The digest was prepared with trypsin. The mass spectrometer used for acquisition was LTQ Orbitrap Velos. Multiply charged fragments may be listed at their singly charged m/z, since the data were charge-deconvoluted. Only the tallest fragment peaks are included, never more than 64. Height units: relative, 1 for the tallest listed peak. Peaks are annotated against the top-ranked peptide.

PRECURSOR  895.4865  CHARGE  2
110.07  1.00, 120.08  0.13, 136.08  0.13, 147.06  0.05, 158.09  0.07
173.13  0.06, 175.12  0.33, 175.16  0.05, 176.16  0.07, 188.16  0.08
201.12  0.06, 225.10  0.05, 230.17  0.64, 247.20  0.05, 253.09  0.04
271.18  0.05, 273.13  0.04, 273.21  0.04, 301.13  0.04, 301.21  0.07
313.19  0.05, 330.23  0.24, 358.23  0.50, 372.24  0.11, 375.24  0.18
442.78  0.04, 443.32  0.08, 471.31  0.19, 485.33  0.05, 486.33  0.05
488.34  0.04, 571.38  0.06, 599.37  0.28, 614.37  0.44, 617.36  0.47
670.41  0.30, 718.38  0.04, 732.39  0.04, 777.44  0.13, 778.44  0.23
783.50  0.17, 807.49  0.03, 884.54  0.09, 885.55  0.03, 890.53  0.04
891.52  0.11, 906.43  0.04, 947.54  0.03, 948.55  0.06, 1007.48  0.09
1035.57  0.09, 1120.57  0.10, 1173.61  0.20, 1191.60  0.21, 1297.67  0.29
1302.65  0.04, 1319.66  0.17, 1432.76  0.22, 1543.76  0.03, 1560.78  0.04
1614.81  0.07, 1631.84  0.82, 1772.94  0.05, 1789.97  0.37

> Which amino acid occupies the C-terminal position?
Arginine [R].

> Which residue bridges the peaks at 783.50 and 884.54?
Gap of 101.04 observed, consistent with residue mass 101.05 for threonine (T).

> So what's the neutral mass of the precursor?
A neutral mass of 1788.958 Da follows from (m/z − 1.00728) × 2.

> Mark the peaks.
y1+ +R = 175.12; y3+ +SL = 375.24; y5+ +LE = 617.36; y6+ +D = 732.39; y7+ +C[Propionamide] = 906.43; y8+ +T = 1007.48; y9+ +L = 1120.57; y10+ +A = 1191.60; y11+ +Q = 1319.66; y12+ +L = 1432.76; b1+ +[TMT6plex]-Q = 358.23; b2+ +L = 471.31; b3+ +Q = 599.37; b4+ +A = 670.41; b5+ +L = 783.50; b6+ +T = 884.54; b8+ +C[Propionamide]D = 1173.61; y1-NH3+ = 158.09; y2-NH3+ = 271.18; y11-NH3+ = 1302.65; a1+ = 330.23; a2+ = 443.32; a3+ = 571.38; p+ = 1789.97; internal SL-CO = 173.13; internal SL = 201.12; internal LQA = 313.19; cleaved tag = 230.17

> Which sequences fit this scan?
[TMT6plex]-QLQALTC[Propionamide]DLESLR (prob. 99%)

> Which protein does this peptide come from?
Glial fibrillary acidic protein (Gfap, P03995), residues 285 to 297.

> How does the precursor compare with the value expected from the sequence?
With a calculated m/z of 895.4876, the error comes to -1.2 ppm.

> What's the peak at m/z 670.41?
The ion at m/z 670.41 is b4+, corresponding to the first 4 residues (QLQA), charge 1+.